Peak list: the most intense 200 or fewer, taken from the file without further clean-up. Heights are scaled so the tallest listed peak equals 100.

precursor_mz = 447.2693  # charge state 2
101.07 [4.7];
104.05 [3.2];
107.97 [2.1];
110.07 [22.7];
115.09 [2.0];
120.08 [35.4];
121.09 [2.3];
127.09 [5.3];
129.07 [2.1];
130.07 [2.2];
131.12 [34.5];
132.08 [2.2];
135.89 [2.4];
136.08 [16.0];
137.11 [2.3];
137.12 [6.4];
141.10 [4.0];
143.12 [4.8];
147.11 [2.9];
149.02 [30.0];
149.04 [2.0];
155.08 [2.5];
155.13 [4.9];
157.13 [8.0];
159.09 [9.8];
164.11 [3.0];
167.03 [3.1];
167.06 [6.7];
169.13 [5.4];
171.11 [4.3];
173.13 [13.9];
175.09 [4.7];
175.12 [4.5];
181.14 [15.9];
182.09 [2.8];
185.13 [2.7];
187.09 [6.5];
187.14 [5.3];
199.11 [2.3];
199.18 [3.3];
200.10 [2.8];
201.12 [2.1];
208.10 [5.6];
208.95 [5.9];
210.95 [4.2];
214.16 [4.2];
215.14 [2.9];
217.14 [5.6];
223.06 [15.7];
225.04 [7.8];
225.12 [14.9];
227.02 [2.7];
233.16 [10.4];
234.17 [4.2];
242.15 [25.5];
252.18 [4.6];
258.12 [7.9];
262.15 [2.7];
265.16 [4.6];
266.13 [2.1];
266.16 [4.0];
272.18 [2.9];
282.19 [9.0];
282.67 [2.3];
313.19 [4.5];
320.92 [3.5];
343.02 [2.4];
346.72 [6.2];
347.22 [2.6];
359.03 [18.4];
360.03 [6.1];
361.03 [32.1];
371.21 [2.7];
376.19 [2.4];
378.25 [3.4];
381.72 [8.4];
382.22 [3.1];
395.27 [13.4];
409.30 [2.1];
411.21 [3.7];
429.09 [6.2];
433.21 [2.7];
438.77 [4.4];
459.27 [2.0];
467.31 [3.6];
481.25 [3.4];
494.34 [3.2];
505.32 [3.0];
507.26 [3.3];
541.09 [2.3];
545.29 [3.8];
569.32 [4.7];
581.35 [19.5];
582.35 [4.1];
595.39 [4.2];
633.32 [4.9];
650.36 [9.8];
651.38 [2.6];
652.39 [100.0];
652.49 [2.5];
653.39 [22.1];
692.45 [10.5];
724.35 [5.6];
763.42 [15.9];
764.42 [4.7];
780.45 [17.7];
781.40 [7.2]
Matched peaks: 181.14 y1 +R[Label:13C(6)], 282.19 y2 +T, 395.27 y3 +L, 581.35 y4 +W, 652.39 y5 +A, 780.45 y6 +Q, 242.15 b2 +LQ, 313.19 b3 +A, 164.11 y1-NH3, 265.16 y2-NH3, 378.25 y3-NH3, 282.67 y4-NH3 2+, 763.42 y6-NH3, 381.72 y6-H2O 2+, 225.12 b2-NH3, 481.25 b4-H2O, 214.16 a2, 371.21 int AWL, 101.07 immonium Q, 159.09 immonium W, 382.22 y6-H2O 2+ 13C, 582.35 y4 13C, 653.39 y5 13C, 764.42 y6-NH3 13C
Proposed peptide: LQAWLTR[Label:13C(6)]
Assignment confidence: 99%
Mods: a heavy SILAC label on R7
Elemental formula: C35[13C]6H66N12O10
Explained intensity: 38%
Bonds covered: 6 of 6
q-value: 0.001
Source protein: E3 ubiquitin-protein ligase UBR4 (UBR4, Q5T4S7)
Observed mass: 892.524 Da
Order not shown by the fragments: none

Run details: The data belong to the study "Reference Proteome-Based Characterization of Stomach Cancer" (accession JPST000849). Biological source: Homo sapiens. Experimental condition: strain: SNU-1; material: cells; health: stomach cancer; fraction: fraction 7. Proteins were subjected to digestion with trypsin. Run on Q Exactive, fragmented with HCD.